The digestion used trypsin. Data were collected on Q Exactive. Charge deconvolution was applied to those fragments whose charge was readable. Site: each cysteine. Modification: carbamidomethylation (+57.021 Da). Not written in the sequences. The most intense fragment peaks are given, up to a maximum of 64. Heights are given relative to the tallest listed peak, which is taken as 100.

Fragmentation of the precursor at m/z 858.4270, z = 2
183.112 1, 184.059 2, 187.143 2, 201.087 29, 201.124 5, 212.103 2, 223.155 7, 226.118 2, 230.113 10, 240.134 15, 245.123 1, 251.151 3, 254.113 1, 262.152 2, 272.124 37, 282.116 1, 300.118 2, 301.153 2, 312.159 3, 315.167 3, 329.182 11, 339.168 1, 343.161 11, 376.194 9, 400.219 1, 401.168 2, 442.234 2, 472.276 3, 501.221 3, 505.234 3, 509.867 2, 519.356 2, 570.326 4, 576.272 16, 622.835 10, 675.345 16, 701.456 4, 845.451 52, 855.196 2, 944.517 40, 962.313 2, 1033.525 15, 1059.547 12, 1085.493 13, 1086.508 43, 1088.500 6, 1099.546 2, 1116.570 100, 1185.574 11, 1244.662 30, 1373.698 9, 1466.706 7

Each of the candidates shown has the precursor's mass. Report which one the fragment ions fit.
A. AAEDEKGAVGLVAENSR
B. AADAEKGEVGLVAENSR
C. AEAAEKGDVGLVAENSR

Option C, AEAAEKGDVGLVAENSR.

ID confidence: good
Labelled peaks: 1116.570 = y11 | 845.451 = y8 | 944.517 = y9 | 272.124 = b3 | 1244.662 = y12 | 201.087 = b2 | 576.272 = y5 | 675.345 = y6 | 1059.547 = y10 | 343.161 = b4 | 329.182 = int AEK | 622.835 = y12++ | 1373.698 = y13 | 376.194 = y3 | 315.167 = a4 | 505.234 = y4 | 301.153 = int KGD | 1099.546 = y11-NH3 | 401.168 = int EAAE | 262.152 = y2 | 400.219 = int AAEK | 254.113 = b3-H2O | 245.123 = y2-NH3